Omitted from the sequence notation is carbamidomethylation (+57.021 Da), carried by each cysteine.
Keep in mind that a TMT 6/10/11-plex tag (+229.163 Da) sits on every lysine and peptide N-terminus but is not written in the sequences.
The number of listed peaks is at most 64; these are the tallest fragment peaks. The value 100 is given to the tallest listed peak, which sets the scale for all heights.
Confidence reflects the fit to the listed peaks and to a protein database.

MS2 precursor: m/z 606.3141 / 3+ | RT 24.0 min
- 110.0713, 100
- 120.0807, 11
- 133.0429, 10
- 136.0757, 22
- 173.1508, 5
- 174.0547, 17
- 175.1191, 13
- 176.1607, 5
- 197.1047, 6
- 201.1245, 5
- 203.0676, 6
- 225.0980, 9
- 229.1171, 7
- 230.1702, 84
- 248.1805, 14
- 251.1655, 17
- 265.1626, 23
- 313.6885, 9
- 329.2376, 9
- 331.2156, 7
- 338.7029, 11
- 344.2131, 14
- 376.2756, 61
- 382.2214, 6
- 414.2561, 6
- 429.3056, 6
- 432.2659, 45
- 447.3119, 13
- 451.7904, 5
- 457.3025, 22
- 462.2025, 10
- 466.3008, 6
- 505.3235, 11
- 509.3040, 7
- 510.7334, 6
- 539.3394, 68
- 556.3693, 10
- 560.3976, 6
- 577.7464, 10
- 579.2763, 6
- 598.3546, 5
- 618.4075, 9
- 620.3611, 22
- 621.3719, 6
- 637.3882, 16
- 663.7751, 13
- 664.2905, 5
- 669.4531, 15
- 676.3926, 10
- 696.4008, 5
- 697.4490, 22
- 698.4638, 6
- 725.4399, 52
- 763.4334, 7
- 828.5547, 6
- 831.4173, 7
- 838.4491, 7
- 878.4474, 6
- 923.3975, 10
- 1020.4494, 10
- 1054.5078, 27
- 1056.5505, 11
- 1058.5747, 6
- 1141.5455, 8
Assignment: NLYW[Dioxidation]TDSHYK
Conf.: 0.85
Modifications: dioxidation on W4
Chemical formula: C78[13C]8H123N17[15N]2O24
Calculated monoisotopic mass: 1815.9197 Da
Precursor error: +0.4 ppm
Share of listed intensity explained: 47%
Backbone bonds with an ion: 8 of 9
Protein match: Low-density lipoprotein receptor-related protein 2 (LRP2, P98164)
Residues: 797-806
Residues the ladder does not order: W4-T5
Peak labels:
110.07  immonium H
136.08  immonium Y
230.17  whole tag
338.70  y3(2+)
344.21  b1
376.28  y1
382.22  y4(2+)
429.31  a2
457.30  b2
539.34  y2
620.36  b3
676.39  y3
763.43  y4
878.45  y5
1054.51  b6
1141.55  b7

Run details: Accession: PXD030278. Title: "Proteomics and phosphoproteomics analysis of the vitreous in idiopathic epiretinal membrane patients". The origin of the sample is Homo sapiens. Conditions of this sample: material: vitreous humor. The digestion used trypsin. Mass spectrometer: Orbitrap Exploris 480. Fragmentation method: HCD.